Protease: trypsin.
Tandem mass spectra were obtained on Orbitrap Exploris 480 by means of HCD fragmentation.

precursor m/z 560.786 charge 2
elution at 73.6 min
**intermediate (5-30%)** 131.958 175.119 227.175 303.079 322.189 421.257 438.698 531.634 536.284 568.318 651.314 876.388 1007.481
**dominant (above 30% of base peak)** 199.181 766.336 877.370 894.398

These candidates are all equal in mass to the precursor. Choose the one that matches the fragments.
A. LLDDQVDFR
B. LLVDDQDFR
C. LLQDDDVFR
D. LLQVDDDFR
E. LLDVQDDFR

Option C. Matched b and y ions per candidate: 6 for A, 5 for B, 9 for C, 6 for D and 5 for E.

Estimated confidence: 0.99
Peaks accounted for:
  175.119 y1
  199.181 a2
  227.175 b2
  322.189 y2
  421.257 y3
  438.698 y7-H2O++
  536.284 y4
  651.314 y5
  766.336 y6
  876.388 y7-H2O
  877.370 y7-NH3
  894.398 y7
  1007.481 y8